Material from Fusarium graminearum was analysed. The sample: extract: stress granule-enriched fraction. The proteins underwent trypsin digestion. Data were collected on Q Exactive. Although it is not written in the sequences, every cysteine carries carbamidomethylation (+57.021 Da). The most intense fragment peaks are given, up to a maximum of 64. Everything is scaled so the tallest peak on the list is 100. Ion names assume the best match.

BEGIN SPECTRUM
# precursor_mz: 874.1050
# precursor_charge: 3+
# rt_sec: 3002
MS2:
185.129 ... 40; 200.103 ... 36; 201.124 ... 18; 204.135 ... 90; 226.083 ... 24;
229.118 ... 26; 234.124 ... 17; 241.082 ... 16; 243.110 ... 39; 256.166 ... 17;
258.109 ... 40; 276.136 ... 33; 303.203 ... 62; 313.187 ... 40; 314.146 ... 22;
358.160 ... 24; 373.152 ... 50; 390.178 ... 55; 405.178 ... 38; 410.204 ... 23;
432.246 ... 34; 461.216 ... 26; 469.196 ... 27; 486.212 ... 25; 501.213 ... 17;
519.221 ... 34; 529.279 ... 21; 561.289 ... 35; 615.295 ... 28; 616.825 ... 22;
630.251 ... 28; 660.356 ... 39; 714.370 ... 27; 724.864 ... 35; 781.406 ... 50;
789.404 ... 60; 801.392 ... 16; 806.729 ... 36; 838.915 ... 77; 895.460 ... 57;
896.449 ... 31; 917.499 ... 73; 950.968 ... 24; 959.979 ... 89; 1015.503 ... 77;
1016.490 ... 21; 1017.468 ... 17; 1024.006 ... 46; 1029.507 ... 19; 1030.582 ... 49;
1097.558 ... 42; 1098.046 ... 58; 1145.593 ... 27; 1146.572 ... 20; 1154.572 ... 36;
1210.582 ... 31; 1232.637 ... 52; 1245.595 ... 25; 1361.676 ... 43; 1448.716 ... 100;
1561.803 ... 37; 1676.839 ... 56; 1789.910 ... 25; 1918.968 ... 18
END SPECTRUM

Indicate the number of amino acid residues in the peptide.
23 residues long.

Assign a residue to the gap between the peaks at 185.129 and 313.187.
Spacing 128.058 -> glutamine (Q), residue mass 128.059.

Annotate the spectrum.
185.129 = b2, 200.103 = AQ internal, 201.124 = LS internal, 204.135 = y2, 229.118 = ID internal, 243.110 = QN internal, 258.109 = QE internal, 276.136 = FQ internal, 303.203 = y3, 313.187 = b3, 314.146 = AQN internal, 358.160 = EID internal, 390.178 = QNF internal, 405.178 = FQE internal, 410.204 = b4-NH3, 432.246 = y4, 461.216 = AQNF internal, 519.221 = NFQE internal, 561.289 = y5, 616.825 = y11²⁺, 660.356 = y6, 724.864 = y13²⁺, 781.406 = y14²⁺, 789.404 = y7, 838.915 = y15²⁺, 895.460 = y16²⁺, 917.499 = y8, 950.968 = y17-H2O²⁺, 959.979 = y17²⁺, 1015.503 = y18-NH3²⁺, 1024.006 = y18²⁺, 1030.582 = y9, 1097.558 = y19²⁺, 1145.593 = y10, 1154.572 = y20²⁺, 1232.637 = y11, 1245.595 = y22-NH3²⁺, 1361.676 = y12, 1448.716 = y13, 1561.803 = y14, 1676.839 = y15, 1789.910 = y16, 1918.968 = y17

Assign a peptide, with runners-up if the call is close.
IAQNFQEIDLSESDIKEVEEVGK [secure]